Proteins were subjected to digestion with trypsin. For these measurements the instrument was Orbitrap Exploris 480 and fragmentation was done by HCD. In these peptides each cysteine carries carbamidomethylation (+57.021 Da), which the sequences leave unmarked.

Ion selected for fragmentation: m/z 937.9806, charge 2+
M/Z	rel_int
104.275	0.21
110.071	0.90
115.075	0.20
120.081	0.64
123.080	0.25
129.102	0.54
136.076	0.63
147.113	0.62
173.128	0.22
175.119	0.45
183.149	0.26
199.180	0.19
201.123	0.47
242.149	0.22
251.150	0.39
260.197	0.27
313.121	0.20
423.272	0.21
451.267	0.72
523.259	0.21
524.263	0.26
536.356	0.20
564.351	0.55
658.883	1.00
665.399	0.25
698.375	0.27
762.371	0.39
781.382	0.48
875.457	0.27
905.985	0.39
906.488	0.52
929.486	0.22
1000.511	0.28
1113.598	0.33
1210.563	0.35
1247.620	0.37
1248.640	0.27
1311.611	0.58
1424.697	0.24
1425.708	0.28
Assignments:
- 110.071: Imm-H
- 129.102: y1-H2O+
- 136.076: Imm-Y
- 147.113: y1+
- 173.128: a2+
- 201.123: b2+
- 251.150: internal LH
- 260.197: y2+
- 423.272: a4+
- 451.267: b4+
- 536.356: a5+
- 564.351: b5+
- 665.399: b6+
- 698.375: y6-CH4SO+
- 762.371: y6+
- 781.382: y13++
- 875.457: y7+
- 905.985: precursor-CH4SO++
- 906.488: precursor-CH4SO++ M+1
- 1000.511: b9+
- 1113.598: b10+
- 1210.563: y10+
- 1247.620: y11-CH4SO+
- 1311.611: y11+
- 1424.697: y12+
- 1425.708: y12+ M+1
Likeliest peptide: SLLHLTGYDLPM[Oxidation]EELK
Certainty: firm
Alternatives: -
Calculated monoisotopic mass: 1873.9496 Da | Bonds covered: 9 of 15 | Precursor neutral mass: 1873.947 Da